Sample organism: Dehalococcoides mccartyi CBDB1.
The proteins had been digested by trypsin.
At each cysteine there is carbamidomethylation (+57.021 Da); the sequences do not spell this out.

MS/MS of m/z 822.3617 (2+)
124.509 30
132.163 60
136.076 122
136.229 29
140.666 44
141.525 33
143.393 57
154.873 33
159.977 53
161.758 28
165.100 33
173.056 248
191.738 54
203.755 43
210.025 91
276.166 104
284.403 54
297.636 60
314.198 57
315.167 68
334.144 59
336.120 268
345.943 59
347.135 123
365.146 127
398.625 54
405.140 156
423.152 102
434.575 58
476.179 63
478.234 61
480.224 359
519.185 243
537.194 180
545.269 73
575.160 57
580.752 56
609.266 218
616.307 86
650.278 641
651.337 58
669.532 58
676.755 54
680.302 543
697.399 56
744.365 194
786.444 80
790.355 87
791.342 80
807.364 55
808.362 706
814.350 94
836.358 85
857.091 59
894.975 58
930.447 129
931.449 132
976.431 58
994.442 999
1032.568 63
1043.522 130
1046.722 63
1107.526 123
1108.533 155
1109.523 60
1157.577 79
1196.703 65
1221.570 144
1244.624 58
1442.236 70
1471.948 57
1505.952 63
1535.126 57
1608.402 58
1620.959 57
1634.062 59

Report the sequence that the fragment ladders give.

Precursor m/z 822.3617, charge 2+, neutral mass 1642.709 Da.

In the y series, reading runs from the C-terminus and begins at water plus a proton (19.018):
y2 276.166: +257.148 = maybe E + K, or R + T; order not shown
y4 480.224: +204.058 = maybe G + M(+15.99); order not shown
y5 609.266: +129.042 = E
y6 680.302: +71.036 = A
y7 808.362: +128.060 = Q
y8 994.442: +186.080 = W
y9 1107.526: +113.084 = L/I
y10 1221.570: +114.044 = N
Between the last y ion and the whole peptide (MH+): 422.15 = a gap of unknown composition

b ions: N-terminus first, starting mass one proton (1.007):
b ion 173.056: +172.049 = maybe D + G; order not shown
b ion 336.120: +163.064 = Y
b ion 423.152: +87.032 = S
b ion 537.194: +114.042 = N
b ion 650.278: +113.084 = L/I
b ion 836.358: +186.080 = W

Combined: [172.049 Da]YSNLWQAE[204.058 Da][257.148 Da]. These steps give only the mass of each gap. L is written for L/I.

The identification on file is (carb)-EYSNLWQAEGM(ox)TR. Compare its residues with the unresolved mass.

(carb)-E accounts for the 172.049 gap (calc. 172.048).
GM(ox) accounts for the 204.058 gap (calc. 204.057).
TR accounts for the 257.148 gap (calc. 257.149).
The peptide's calculated mass is 1642.705 Da.

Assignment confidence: high, 90%
Fragment annotation: 136.076 is imm. Y | 173.056 is b1+ | 276.166 is y2+ | 315.167 is internal SNL | 336.120 is b2+ | 347.135 is internal YSN-H2O | 365.146 is internal YSN | 405.140 is b3-H2O+ | 423.152 is b3+ | 478.234 is internal YSNL | 480.224 is y4+ | 519.185 is b4-H2O+ | 537.194 is b4+ | 545.269 is y5-CH4SO+ | 609.266 is y5+ | 616.307 is y6-CH4SO+ | 650.278 is b5+ | 680.302 is y6+ | 744.365 is y7-CH4SO+ | 790.355 is y7-H2O+ | 791.342 is y7-NH3+ | 808.362 is y7+ | 836.358 is b6+ | 930.447 is y8-CH4SO+ | 931.449 is y8-CH4SO+ M+1 | 976.431 is y8-H2O+ | 994.442 is y8+ | 1043.522 is y9-CH4SO+ | 1107.526 is y9+ | 1108.533 is y9+ M+1 | 1157.577 is y10-CH4SO+ | 1221.570 is y10+